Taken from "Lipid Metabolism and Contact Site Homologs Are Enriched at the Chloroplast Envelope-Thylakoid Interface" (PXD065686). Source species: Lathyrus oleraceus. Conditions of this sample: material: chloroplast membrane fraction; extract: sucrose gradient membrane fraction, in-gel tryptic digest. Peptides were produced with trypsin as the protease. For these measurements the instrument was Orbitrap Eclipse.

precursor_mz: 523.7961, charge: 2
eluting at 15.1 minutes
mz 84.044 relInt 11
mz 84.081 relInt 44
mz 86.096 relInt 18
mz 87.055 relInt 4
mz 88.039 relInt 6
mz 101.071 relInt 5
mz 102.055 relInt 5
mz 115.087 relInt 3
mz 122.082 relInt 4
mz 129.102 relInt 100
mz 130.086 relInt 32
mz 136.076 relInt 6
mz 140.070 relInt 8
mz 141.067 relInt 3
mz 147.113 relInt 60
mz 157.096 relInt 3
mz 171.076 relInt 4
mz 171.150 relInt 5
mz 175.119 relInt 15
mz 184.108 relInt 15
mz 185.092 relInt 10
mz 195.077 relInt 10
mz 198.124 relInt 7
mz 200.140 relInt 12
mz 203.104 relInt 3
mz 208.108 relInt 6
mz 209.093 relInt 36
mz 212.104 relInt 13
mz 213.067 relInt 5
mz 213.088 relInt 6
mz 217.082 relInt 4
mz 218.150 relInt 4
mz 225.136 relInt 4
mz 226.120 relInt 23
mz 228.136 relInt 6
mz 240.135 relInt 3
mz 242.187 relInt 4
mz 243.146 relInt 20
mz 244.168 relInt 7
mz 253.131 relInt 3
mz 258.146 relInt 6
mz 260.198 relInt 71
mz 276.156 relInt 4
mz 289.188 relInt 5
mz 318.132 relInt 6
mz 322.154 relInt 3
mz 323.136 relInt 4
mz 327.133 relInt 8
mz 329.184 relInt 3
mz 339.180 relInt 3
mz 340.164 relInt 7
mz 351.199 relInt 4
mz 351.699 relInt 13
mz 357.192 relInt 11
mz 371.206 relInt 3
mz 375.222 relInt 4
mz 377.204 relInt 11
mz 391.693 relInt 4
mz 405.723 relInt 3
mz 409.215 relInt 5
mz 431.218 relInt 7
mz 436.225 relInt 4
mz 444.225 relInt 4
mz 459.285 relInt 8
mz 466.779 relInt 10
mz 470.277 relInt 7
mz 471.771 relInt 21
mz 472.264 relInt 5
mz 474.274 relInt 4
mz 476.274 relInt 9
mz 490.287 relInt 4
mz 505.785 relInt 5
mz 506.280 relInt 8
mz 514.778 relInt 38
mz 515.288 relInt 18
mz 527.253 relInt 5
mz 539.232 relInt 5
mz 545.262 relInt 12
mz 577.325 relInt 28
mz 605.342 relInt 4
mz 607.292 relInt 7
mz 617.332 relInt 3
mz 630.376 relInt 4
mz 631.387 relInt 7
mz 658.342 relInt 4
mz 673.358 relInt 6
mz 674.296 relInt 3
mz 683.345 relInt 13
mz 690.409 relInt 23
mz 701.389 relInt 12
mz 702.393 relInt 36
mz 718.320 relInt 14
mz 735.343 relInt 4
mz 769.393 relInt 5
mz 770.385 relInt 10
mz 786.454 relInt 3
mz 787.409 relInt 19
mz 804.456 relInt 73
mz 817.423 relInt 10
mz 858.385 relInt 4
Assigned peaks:
* 84.081 = imm. K-NH3
* 86.096 = imm. L/I
* 87.055 = a(1)
* 88.039 = imm. D
* 129.102 = y(1)-H2O
* 130.086 = y(1)-NH3
* 147.113 = y(1)
* 225.136 = b(2)-H2O
* 226.120 = b(2)-NH3
* 242.187 = y(2)-H2O
* 243.146 = b(2)
* 260.198 = y(2)
* 318.132 = int. TTD
* 329.184 = int. NIT
* 339.180 = b(3)-H2O
* 340.164 = b(3)-NH3
* 357.192 = b(3)
* 375.222 = y(3)
* 431.218 = int. ITTD
* 466.779 = y(8)^2
* 470.277 = b(4)
* 476.274 = y(4)
* 515.288 = precursor-NH3^2
* 577.325 = y(5)
* 690.409 = y(6)
* 769.393 = b(7)-H2O
* 770.385 = b(7)-NH3
* 786.454 = y(7)-H2O
* 787.409 = b(7)
* 804.456 = y(7)
Possible peptides: {"NKNITTDIK": "very strong"}
Elemental formula: C44H79N13O16
Error: +0.8 ppm
Intensity explained: 54%
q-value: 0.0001
Residues the ladder does not order: none